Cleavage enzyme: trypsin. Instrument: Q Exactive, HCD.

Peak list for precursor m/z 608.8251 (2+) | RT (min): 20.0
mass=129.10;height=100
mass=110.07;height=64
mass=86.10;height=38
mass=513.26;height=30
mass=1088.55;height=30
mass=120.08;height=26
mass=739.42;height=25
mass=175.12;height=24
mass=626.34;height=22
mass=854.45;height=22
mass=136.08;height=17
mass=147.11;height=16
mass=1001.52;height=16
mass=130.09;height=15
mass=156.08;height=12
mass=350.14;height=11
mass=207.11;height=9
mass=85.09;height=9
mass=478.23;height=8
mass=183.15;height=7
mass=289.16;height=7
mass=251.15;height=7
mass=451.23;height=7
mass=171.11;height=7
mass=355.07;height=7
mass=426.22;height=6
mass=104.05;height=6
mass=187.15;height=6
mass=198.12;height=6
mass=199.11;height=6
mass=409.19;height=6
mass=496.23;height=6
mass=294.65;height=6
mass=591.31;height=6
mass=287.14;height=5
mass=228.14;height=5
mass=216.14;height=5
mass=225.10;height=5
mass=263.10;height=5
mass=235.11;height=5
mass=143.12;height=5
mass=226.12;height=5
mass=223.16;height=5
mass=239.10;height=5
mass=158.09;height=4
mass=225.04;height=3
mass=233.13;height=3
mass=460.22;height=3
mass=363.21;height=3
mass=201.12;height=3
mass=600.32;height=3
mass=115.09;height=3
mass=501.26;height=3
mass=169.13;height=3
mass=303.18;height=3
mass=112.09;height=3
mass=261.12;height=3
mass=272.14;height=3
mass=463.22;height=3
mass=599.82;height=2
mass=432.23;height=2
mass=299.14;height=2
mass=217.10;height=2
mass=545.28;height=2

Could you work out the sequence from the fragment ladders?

The precursor ion at m/z 608.8251 carries charge 2+, so its neutral mass is 1215.636 Da.

y ladder, starting at 19.018 for water plus a proton, read from the C-terminus:
y1 175.12: +156.10 = R
y2 289.16: +114.04 = N
y3 426.22: +137.06 = H
y4 513.26: +87.04 = S
y5 626.34: +113.08 = L/I
y6 739.42: +113.08 = L/I
y7 854.45: +115.03 = D
y8 1001.52: +147.07 = F
y9 1088.55: +87.03 = S
MH+ exceeds the last y ion by 128.09, corresponding to K

b series from the N-terminal end, starting value H+ (1.007):
b2 216.14: +215.13 = a gap that may be K + S (this step gives no order)
b3 363.21: +147.07 = F
b4 478.23: +115.02 = D
b5 591.31: +113.08 = L/I

Peptide: KSFDLISHNR | calculated mass: 1215.636 Da. These steps cannot tell L from I.

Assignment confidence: confident
Interpreted peaks: y1 (175.12), y2 (289.16), y3 (426.22), y4 (513.26), y5 (626.34), y6 (739.42), y7 (854.45), y8 (1001.52), y8^2 (501.26), y9 (1088.55), b2 (216.14), b3 (363.21), b4 (478.23), b5 (591.31), y1-17 (158.09), y2-17 (272.14), y3-17 (409.19), y4-17 (496.23), b2-18 (198.12), b2-17 (199.11), b4-18 (460.22), parent-18^2 (599.82), parent-17^2 (600.32), int(IS) (201.12), int(SF-28) (207.11), int(SF-18) (217.10), int(SH) (225.10), int(SF) (235.11), int(FD) (263.10), int(SFD) (350.14), int(SFDL) (463.22), imm(L/I) (86.10), imm(H) (110.07), imm(R-17) (112.09), imm(F) (120.08)